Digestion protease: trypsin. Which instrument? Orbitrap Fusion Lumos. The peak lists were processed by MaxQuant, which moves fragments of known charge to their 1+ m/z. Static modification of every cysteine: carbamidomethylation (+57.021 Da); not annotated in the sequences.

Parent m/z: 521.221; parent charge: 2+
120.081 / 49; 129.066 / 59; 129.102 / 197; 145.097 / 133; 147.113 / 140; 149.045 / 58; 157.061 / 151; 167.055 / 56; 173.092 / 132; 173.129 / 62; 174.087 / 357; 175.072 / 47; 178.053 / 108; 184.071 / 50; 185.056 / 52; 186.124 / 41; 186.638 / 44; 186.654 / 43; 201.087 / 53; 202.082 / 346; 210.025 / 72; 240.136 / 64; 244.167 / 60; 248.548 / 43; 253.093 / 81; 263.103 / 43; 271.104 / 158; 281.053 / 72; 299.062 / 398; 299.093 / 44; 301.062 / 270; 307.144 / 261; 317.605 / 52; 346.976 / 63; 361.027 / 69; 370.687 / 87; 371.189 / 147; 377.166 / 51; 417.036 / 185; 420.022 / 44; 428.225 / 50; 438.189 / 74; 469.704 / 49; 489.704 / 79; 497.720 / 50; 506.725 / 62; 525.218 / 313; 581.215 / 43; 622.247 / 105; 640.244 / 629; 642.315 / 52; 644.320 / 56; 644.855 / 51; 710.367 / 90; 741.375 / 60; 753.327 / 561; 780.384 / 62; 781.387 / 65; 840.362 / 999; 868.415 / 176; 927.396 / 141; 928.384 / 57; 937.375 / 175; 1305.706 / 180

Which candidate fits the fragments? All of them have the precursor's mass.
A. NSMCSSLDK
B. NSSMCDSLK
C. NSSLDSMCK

NSSLDSMCK, labeled C.

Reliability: very high, 99%
Ion assignments: 840.36 [y(7)]; 640.24 [y(5)]; 753.33 [y(6)]; 174.09 [a(2)]; 202.08 [b(2)]; 525.22 [y(4)]; 307.14 [y(2)]; 129.10 [y(1)-18]; 271.10 [b(3)-18]; 157.06 [int SS-18]; 927.40 [y(8)]; 147.11 [y(1)]; 438.19 [y(3)]; 185.06 [b(2)-17]; 377.17 [y(6)^2+]; 184.07 [b(2)-18]; 175.07 [int SS]